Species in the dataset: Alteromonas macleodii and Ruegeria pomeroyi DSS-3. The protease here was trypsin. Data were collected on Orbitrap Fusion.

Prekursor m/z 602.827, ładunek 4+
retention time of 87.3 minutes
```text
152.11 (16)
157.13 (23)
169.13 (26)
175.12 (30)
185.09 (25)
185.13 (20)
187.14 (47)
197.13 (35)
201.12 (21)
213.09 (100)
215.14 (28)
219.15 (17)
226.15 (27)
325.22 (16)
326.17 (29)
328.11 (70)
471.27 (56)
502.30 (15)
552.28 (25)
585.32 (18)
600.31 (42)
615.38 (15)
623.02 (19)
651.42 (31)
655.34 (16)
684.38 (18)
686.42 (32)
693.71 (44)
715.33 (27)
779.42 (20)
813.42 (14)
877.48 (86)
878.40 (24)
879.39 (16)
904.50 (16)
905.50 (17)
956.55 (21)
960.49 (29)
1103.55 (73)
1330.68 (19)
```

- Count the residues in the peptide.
  Residues: 21.

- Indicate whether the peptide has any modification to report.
  No, none.

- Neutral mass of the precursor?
  2407.279 Da [(m/z − 1.00728) × 4].

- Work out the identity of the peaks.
  213.09  DP internal
877.48  y15++
1103.55  y9+
328.11  DPD internal
471.27  y4+
187.14  a2+
693.71  y18+++
600.31  y5+
197.13  b2-H2O+
651.42  PVKVNL internal
175.12  y1+
326.17  PDL internal
215.14  b2+
715.33  y6+
226.15  PK internal
185.09  DP-CO internal
552.28  y9++
878.40  y7+
779.42  y13++
623.02  y16+++
1330.68  y11+
325.22  PVK internal

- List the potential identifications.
  LTDPDLPVKVNLPKYDEPAQR (99%)

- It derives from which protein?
  Electron transfer flavoprotein-ubiquinone oxidoreductase (SPO0316, Q5LXA0, Ruegeria pomeroyi), residues 472 to 492.

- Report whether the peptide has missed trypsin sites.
  Cleavage was missed after K9 and K14, for a total of 2.

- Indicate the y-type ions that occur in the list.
  y1, y4, y5, y6, y7, y9, y11, y13, y15, y16 and y18.

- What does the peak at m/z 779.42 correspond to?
  m/z 779.42 is assigned as y13++, that is, the last 13 residues (KVNLPKYDEPAQR), charge 2+.